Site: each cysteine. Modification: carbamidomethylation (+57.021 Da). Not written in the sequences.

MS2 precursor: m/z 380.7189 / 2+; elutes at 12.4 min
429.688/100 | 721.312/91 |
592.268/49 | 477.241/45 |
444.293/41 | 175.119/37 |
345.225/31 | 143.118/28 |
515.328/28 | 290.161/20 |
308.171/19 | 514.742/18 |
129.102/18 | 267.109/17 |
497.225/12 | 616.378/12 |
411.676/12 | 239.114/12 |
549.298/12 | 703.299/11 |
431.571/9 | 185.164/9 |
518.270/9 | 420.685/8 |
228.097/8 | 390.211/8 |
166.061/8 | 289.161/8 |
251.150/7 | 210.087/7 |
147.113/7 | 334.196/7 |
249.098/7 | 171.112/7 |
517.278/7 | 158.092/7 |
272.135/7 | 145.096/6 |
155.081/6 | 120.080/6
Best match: GSTAVGIR - 99%
Monoisotopic mass: 759.4239 Da | Intensity explained: 22% | Backbone bonds with an ion: 5 of 7 | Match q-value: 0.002 | Species: Mus musculus | Observed mass: 759.423 Da | Order not shown by the fragments: G1-S2, G6-I7
Interpreted peaks: {"y_1-NH3": 158.09, "y_1": 175.12, "b_3-H2O": 228.10, "y_3": 345.23, "y_4": 444.29, "y_5": 515.33, "y_6": 616.38}

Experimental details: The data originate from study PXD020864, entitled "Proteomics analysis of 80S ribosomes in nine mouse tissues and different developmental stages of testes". Sample species: Mus musculus. Sample details: material: testis; time: 4 weeks postnatal; extract: 80S ribosome (monosome) proteins. Digestion of the proteins employed trypsin. Recorded with HCD fragmentation (instrument: Orbitrap Fusion Lumos).